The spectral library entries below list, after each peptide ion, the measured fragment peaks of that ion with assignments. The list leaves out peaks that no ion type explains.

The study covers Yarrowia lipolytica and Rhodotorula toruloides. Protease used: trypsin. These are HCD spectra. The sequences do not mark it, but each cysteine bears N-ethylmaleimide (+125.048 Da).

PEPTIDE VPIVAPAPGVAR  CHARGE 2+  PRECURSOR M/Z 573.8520
169.0965 (4%) int(AP)
169.1320 (11%) a2
175.1187 (6%) y1
183.1478 (18%) int(PI-CO)
185.1636 (14%) int(IV-CO)
197.1271 (20%) b2
211.1423 (16%) int(PI)
213.1587 (11%) int(IV)
310.2115 (39%) b3
381.2484 (20%) int(PIVA)
409.2801 (18%) b4
452.3234 (4%) a5
480.3163 (14%) b5
499.2946 (6%) y5
524.3167 (23%) y11++
570.3307 (4%) y6
667.3876 (100%) y7
738.4237 (52%) y8
837.4906 (45%) y9
950.5767 (28%) y10
Match confidence: 99%

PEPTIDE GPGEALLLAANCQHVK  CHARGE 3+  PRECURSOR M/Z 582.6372
110.0703 (62%) immonium H
127.0855 (55%) a2
129.1012 (18%) y1-H2O
147.1121 (16%) y1
155.0806 (23%) b2
212.1028 (16%) b3
341.1466 (15%) b4
383.2400 (15%) y3
427.2047 (13%) y6++
498.2408 (17%) y8++
525.2668 (13%) b6
563.6310 (25%) y15+++
611.3262 (18%) y10++
638.3539 (26%) b7
703.3906 (18%) y12++
739.3498 (18%) y5
796.4222 (26%) y14++
853.4009 (54%) y6
924.4391 (77%) y7
995.4766 (100%) y8
1108.5637 (47%) y9
1221.6456 (18%) y10
Match confidence: 99%

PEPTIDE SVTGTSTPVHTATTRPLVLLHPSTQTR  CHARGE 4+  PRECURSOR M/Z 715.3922
110.0703 (5%) immonium H
159.0756 (2%) int(TG)
159.1117 (35%) a2
187.1066 (14%) b2
242.1123 (1%) int(TGT-H2O)
260.1231 (2%) int(TGT)
288.1542 (4%) b3
327.1668 (2%) b4-H2O
404.7068 (1%) y7-H2O++
413.7109 (3%) y7++
428.2126 (2%) b5-H2O
446.2238 (1%) b5
592.3035 (2%) y5
643.6052 (6%) y24++++
668.8667 (38%) y25++++
669.1182 (13%) y25++++ M+1
677.0474 (10%) y18+++
689.3572 (21%) y6
693.6323 (2%) y26++++
710.0709 (2%) y19+++
710.8896 (14%) precursor-H2O++++
711.1404 (7%) precursor-NH3++++
742.4216 (53%) y20+++
776.1035 (17%) y21+++
805.1143 (29%) y22+++
826.4156 (3%) y7
838.7972 (17%) y23+++
857.8036 (47%) y24+++
860.4926 (2%) y15++
891.4867 (100%) y25+++
896.0153 (5%) y16++
939.4945 (1%) y8
946.5377 (12%) y17++
960.5245 (1%) b19++
1008.0656 (2%) b20-H2O++
1015.0664 (9%) y18++
1017.0721 (5%) b20++
1064.6017 (2%) y19++
1085.6001 (2%) b21++
1113.1270 (21%) y20++
1163.6437 (1%) y21++
1207.1661 (2%) y22++
Match confidence: 99%

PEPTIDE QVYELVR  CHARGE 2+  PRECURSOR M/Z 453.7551
136.0742 (48%) immonium Y
158.0915 (3%) y1-NH3
175.1175 (24%) y1
200.1379 (26%) a2
210.1223 (14%) b2-H2O
228.1330 (5%) b2
265.1165 (8%) int(YE-CO)
274.1857 (11%) y2
293.1116 (16%) int(YE)
340.1909 (9%) y5++
373.1850 (4%) b3-H2O
374.1725 (6%) b3-NH3
387.2697 (44%) y3
406.1957 (5%) int(YEL)
444.7490 (85%) precursor-H2O++
445.2437 (6%) precursor-NH3++
498.3023 (7%) y4-H2O
502.2278 (4%) b4-H2O
516.3126 (38%) y4
615.3132 (5%) b5-H2O
679.3762 (100%) y5
778.4403 (8%) y6
Match confidence: 99%

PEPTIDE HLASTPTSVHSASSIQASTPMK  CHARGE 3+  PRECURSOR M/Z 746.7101
110.0709 (43%) immonium H
129.1018 (2%) y1-H2O
147.1123 (4%) y1
201.1064 (2%) int(PM-CO)
223.1552 (35%) a2
225.0984 (3%) int(HS)
229.1012 (2%) int(PM)
251.1502 (59%) b2
278.1511 (2%) y2
304.1765 (12%) b3-H2O
322.1877 (6%) b3
357.1928 (2%) y3-H2O
375.2065 (35%) y3
389.1980 (3%) b8-H2O++
409.2182 (2%) b4
476.2539 (6%) y4
492.2585 (5%) b5-H2O
510.2641 (6%) b5
516.2683 (18%) b10++
550.7802 (5%) b11-H2O++
559.7839 (17%) b11++
563.2857 (5%) y5
586.2983 (11%) b12-H2O++
595.3017 (9%) b12++
634.3196 (6%) y6
638.8169 (5%) b13++
663.8286 (6%) y13-H2O++
672.8335 (23%) y13++
682.3375 (6%) b14++
729.8708 (7%) b15-H2O++
738.8793 (2%) b15++
740.7090 (44%) precursor-H2O+++
777.3909 (5%) b8-H2O
795.4008 (4%) b8
802.9042 (11%) b16++
838.4255 (9%) b17++
855.9296 (5%) y17-H2O++
858.4434 (2%) y8-NH3
864.9331 (28%) y17++
866.4731 (3%) a9
872.9335 (5%) b18-H2O++
875.4626 (6%) y8
876.4586 (12%) b9-H2O
881.9476 (3%) b18++
894.4695 (20%) b9
915.4592 (9%) y18++
923.4593 (8%) b19-H2O++
932.4681 (4%) b19++
949.9679 (3%) y19-H2O++
958.9730 (19%) y19++
962.4974 (9%) y9
985.4854 (14%) y20-H2O++
994.4897 (100%) y20++
1042.0203 (3%) y21-H2O++
1049.5276 (19%) y10
1051.0326 (30%) y21++
1120.5651 (19%) y11
1189.5959 (2%) b12
1207.5967 (43%) y12
1326.6417 (2%) y13-H2O
1344.6549 (19%) y13
Match confidence: 99%

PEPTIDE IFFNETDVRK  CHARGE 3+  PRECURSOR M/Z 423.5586
120.0797 (100%) immonium F
129.1012 (8%) y1-H2O
130.0856 (5%) y1-NH3
147.1115 (9%) y1
201.6441 (4%) y3++
216.0978 (3%) int(NE-CO)
226.0800 (2%) int(NE-H2O)
233.1635 (27%) a2
244.0913 (7%) int(NE)
261.1598 (6%) b2
262.1177 (11%) int(FN)
267.1482 (32%) int(FF-CO)
295.1433 (11%) int(FF)
303.2120 (3%) y2
365.1966 (7%) y6-H2O++
391.1614 (4%) int(FNE)
402.2815 (31%) y3
431.2232 (16%) y7++
495.7562 (4%) y8-H2O++
496.2443 (6%) y8-NH3++
504.7584 (39%) y8++
517.3066 (12%) y4
578.2914 (30%) y9++
729.3835 (6%) y6-H2O
747.3971 (23%) y6
843.4307 (4%) y7-H2O
844.4109 (12%) y7-NH3
861.4413 (55%) y7
1008.5099 (6%) y8
Match confidence: 99%